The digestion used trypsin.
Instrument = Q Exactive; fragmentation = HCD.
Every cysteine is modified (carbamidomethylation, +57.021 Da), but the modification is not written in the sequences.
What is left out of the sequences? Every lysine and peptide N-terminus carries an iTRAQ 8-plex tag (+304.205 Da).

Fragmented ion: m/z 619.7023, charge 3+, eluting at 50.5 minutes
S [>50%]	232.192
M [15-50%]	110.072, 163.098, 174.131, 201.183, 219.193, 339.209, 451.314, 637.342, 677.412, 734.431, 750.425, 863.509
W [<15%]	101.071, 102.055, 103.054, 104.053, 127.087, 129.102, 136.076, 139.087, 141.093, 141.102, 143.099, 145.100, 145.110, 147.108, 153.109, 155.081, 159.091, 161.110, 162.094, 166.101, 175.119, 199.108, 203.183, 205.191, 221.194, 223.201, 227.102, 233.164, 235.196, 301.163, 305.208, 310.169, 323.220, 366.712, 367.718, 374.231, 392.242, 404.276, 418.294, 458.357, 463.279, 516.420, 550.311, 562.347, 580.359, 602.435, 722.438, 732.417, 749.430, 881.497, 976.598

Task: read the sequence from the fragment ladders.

Taking the precursor at m/z 619.7023 with its charge of 3+, we get a neutral mass of 1856.085 Da.

y series, reading in from the C-terminus, initial value water plus a proton (19.018):
y1 451.314: +432.296 = K(+304.21)
y2 580.359: +129.045 = E
y3 677.412: +97.053 = P
y4 734.431: +57.019 = G
y5 881.497: +147.066 = F
MH+ minus the last y ion: 975.60 = unidentified residues

b-ion series, N-terminus onward, starting at 1.007 (a proton):
b1 392.242: +391.235 = S with the terminal +304.21
b2 463.279: +71.037 = A
b3 550.311: +87.032 = S
b4 637.342: +87.031 = S
b5 750.425: +113.083 = L/I
b6 863.509: +113.084 = L/I
b7 976.598: +113.089 = L/I

The peptide matched here is SASSLILFGPEK; its mass is calculated as 1856.087 Da. The ladders do not distinguish L from I.

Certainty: confident
Peak annotations: 102.06 is imm E; 305.21 is intact tag; 339.21 is y3(2+); 367.72 is y4(2+); 392.24 is b1; 451.31 is y1; 463.28 is b2; 550.31 is b3; 562.35 is y2-H2O; 580.36 is y2; 637.34 is b4; 677.41 is y3; 732.42 is b5-H2O; 734.43 is y4; 750.43 is b5; 863.51 is b6; 881.50 is y5; 976.60 is b7